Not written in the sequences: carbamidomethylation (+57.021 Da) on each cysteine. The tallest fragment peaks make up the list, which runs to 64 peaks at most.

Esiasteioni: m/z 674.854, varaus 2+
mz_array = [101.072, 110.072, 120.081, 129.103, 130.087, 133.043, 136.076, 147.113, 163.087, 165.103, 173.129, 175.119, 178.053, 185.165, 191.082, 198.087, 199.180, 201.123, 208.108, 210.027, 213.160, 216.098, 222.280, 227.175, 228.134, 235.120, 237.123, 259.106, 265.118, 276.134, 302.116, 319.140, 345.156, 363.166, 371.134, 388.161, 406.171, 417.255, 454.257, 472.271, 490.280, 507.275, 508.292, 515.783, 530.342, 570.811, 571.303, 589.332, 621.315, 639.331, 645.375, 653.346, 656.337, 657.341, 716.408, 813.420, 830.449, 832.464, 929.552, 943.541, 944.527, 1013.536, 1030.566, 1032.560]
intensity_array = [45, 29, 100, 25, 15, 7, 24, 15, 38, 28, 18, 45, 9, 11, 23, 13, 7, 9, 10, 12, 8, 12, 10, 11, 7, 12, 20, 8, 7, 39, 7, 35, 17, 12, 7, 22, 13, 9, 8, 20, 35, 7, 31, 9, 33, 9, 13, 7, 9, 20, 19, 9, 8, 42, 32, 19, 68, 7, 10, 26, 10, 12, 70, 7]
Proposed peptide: [Carbamyl]-FQSLNADINKR - 0.99
Modifications: carbamylation on the N-terminus; Calculated monoisotopic mass: 1347.6895 Da; Intensity explained: 57%; Backbone bonds with an ion: 9 of 10; Protein match: Leukocyte elastase inhibitor (SERPINB1, P30740)
Fragment assignments: Q immonium (101.07); F immonium (120.08); a1 (163.09); int SL-CO (173.13); y1 (175.12); b1 (191.08); int QS-H2O (198.09); int SL (201.12); int QS (216.10); int LN (228.13); b2-NH3 (302.12); b2 (319.14); b3-H2O (388.16); b3 (406.17); y3 (417.26); y8^2 (472.27); y9-NH3^2 (507.28); y9^2 (515.78); y4 (530.34); y10-H2O^2 (570.81); y10-NH3^2 (571.30); y5 (645.38); y6 (716.41); y7-NH3 (813.42); y7 (830.45); y8 (943.54); y9-NH3 (1013.54); y9 (1030.57)

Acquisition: The sample originates from Homo sapiens. The sample: material: colon tissue; method: LC-MS/MS, Q Exactive HF. The sample was digested using trypsin. The method of fragmentation was HCD.